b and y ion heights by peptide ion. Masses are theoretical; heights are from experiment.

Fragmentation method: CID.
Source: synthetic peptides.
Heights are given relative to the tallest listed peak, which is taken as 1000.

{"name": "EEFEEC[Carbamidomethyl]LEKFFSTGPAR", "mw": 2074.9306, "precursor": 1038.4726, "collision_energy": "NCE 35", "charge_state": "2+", "MZ": [343.209, 400.230, 406.161, 501.278, 505.775, 535.203, 570.296, 588.310, 626.838, 664.246, 671.287, 706.853, 735.378, 744.821, 771.375, 788.337, 824.277, 835.896, 838.861, 882.447, 909.430, 915.898, 937.361, 951.417, 973.951, 1010.542, 1066.403, 1139.584, 1194.498, 1252.668, 1341.567, 1412.699, 1488.635, 1541.742, 1575.667, 1670.784, 1676.715, 1733.736, 1817.853, 1901.826], "int": [37, 85, 73, 98, 12, 24, 37, 342, 24, 37, 24, 183, 695, 37, 195, 24, 61, 183, 24, 1000, 671, 37, 134, 49, 219, 963, 110, 585, 49, 366, 244, 305, 134, 171, 49, 49, 37, 12, 24, 37], "label": ["y3", "y4", "b3", "y5", "y9^2", "b4", "y10^2", "y6", "y11^2", "b5", "b10^2", "y12^2", "y7", "b11^2", "y13^2", "b12^2", "b6", "y14^2", "b13^2", "y8", "y15^2", "b15^2", "b7", "b16^2", "y16^2", "y9", "b8", "y10", "b9", "y11", "b10", "y12", "b11", "y13", "b12", "y14", "b13", "b14", "y15", "b16"]}

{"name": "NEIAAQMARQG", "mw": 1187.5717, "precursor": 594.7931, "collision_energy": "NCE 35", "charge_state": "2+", "MZ": [204.098, 244.093, 281.642, 345.671, 357.177, 360.199, 381.190, 416.708, 428.214, 431.236, 473.250, 493.248, 499.251, 537.772, 557.277, 562.277, 627.310, 690.335, 758.350, 761.372, 829.387, 832.409, 945.493, 985.488], "int": [170, 250, 20, 20, 470, 660, 30, 20, 230, 390, 130, 430, 190, 150, 630, 610, 200, 310, 330, 430, 450, 780, 270, 1000], "label": ["y2", "b2", "y5^2", "y6^2", "b3", "y3", "y7^2", "y8^2", "b4", "y4", "y9^2", "b9^2", "b5", "y10^2", "b10^2", "y5", "b6", "y6", "b7", "y7", "b8", "y8", "y9", "b9"]}

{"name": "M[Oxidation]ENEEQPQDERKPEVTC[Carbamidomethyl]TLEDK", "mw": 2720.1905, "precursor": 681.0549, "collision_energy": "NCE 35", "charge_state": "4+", "MZ": [262.140, 277.085, 391.128, 492.589, 504.266, 520.171, 535.603, 596.282, 605.314, 649.213, 660.329, 691.669, 734.683, 738.380, 765.345, 765.828, 777.272, 777.679, 802.901, 815.711, 820.693, 858.726, 860.415, 866.392, 924.444, 965.461, 972.970, 1101.521, 1191.556], "int": [69, 46, 34, 23, 11, 34, 103, 34, 57, 1000, 126, 23, 161, 34, 34, 46, 34, 241, 57, 678, 80, 172, 103, 57, 11, 46, 207, 23, 23], "label": ["y2", "b2", "b3", "y12^3", "y4", "b4", "y13^3", "y10^2", "y5", "b5", "y11^2", "y17^3", "y18^3", "y12^2", "y6", "b12^2", "b6", "b19^3", "y13^2", "y20^3", "b20^3", "y21^3", "y14^2", "y7", "y15^2", "y8", "y16^2", "y18^2", "y10"]}

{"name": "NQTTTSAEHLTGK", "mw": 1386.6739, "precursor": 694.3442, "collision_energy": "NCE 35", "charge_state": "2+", "MZ": [204.134, 243.109, 305.182, 342.687, 344.156, 378.206, 418.266, 445.204, 472.246, 485.715, 522.770, 542.257, 546.252, 555.325, 573.293, 592.781, 621.291, 633.284, 637.323, 684.367, 704.321, 755.405, 833.364, 842.437, 943.484, 970.422, 1044.532, 1083.506, 1145.580, 1184.554, 1241.576], "int": [30, 290, 150, 20, 110, 20, 120, 20, 40, 40, 30, 60, 110, 350, 220, 120, 80, 190, 270, 820, 20, 290, 110, 570, 630, 130, 850, 300, 1000, 160, 50], "label": ["y2", "b2", "y3", "y6^2", "b3", "y7^2", "y4", "b4", "y9^2", "b9^2", "y10^2", "b10^2", "b5", "y5", "y11^2", "b11^2", "b12^2", "b6", "y12^2", "y6", "b7", "y7", "b8", "y8", "y9", "b9", "y10", "b10", "y11", "b11", "b12"]}

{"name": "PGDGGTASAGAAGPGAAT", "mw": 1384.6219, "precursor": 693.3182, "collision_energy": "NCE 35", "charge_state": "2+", "MZ": [270.108, 384.151, 416.214, 473.235, 485.199, 544.273, 556.236, 615.310, 643.268, 672.331, 714.305, 743.368, 771.327, 830.400, 842.364, 901.437, 913.401, 970.422, 1116.528, 1124.497, 1195.534], "int": [24, 24, 265, 747, 72, 398, 193, 120, 145, 313, 217, 145, 72, 193, 422, 60, 1000, 337, 12, 60, 217], "label": ["b3", "b5", "y5", "y6", "b6", "y7", "b7", "y8", "b8", "y9", "b9", "y10", "b10", "y11", "b11", "y12", "b12", "b13", "y15", "b15", "b16"]}

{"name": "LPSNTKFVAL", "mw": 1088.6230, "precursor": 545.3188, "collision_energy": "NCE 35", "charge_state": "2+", "MZ": [203.139, 211.144, 298.176, 302.207, 394.719, 412.219, 440.250, 444.253, 449.276, 479.771, 488.777, 513.267, 577.371, 641.362, 678.419, 788.430, 792.461, 879.493, 887.499, 958.536, 976.546], "int": [120, 60, 20, 10, 10, 20, 20, 60, 20, 190, 1000, 90, 40, 50, 50, 30, 40, 190, 240, 110, 50], "label": ["y2", "b2", "b3", "y3", "b7^2", "b4", "y8^2", "b8^2", "y4", "b9^2", "y9^2", "b5", "y5", "b6", "y6", "b7", "y7", "y8", "b8", "b9", "y9"]}

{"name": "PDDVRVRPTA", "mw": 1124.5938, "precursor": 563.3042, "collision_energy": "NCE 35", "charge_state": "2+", "MZ": [288.155, 328.114, 350.217, 399.751, 419.730, 444.257, 457.264, 514.778, 518.780, 543.325, 583.283, 682.352, 838.453], "int": [20, 10, 10, 1000, 40, 20, 360, 10, 70, 40, 10, 20, 10], "label": ["y3", "b3", "y6^2", "y7^2", "b7^2", "y4", "y8^2", "y9^2", "b9^2", "y5", "b5", "b6", "b7"]}

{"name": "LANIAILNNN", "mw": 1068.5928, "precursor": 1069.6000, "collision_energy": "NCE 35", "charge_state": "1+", "MZ": [412.255, 474.231, 483.293, 587.315, 596.377, 658.352, 709.461, 771.436, 823.504, 885.479, 937.547], "int": [30, 20, 50, 130, 180, 110, 110, 40, 90, 120, 1000], "label": ["b4", "y4", "b5", "y5", "b6", "y6", "b7", "y7", "b8", "y8", "b9"]}

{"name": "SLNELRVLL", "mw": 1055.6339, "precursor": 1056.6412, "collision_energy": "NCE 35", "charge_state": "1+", "MZ": [444.209, 500.355, 557.293, 613.440, 713.394, 742.482, 812.462, 856.525, 925.547, 969.609], "int": [80, 130, 50, 1000, 660, 70, 210, 60, 430, 40], "label": ["b4", "y4", "b5", "y5", "b6", "y6", "b7", "y7", "b8", "y8"]}